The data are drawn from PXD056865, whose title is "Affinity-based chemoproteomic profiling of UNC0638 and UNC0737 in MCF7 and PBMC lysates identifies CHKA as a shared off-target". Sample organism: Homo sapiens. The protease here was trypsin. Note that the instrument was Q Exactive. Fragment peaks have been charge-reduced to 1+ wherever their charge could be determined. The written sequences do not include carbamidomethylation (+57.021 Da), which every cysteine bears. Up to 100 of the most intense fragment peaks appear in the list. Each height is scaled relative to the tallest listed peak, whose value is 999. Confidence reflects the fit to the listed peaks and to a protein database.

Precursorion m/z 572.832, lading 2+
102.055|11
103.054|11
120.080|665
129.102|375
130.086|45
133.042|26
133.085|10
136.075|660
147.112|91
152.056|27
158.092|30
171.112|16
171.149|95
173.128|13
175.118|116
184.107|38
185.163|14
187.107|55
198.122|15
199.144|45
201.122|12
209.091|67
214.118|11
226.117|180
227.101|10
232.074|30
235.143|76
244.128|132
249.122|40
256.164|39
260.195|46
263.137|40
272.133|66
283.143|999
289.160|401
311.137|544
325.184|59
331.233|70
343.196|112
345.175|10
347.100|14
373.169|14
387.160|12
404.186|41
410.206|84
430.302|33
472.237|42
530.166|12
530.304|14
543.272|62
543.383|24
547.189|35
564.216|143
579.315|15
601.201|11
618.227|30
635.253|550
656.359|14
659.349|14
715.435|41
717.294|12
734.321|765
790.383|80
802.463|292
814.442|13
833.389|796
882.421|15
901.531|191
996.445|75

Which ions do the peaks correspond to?
y1 +K (147.112); y2 +L (260.195); y3 +A (331.233); y4 +V (430.302); y5 +L (543.383); y7 +GD (715.435); y8 +S (802.463); y9 +V (901.531); b2 +DK (244.128); b3 +V (343.196); y1-H2O (129.102); y1-NH3 (130.086); b2-H2O (226.117); b2-NH3 (227.101); b3-H2O (325.184)

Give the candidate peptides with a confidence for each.
1. DKVSGDLVALK, 99%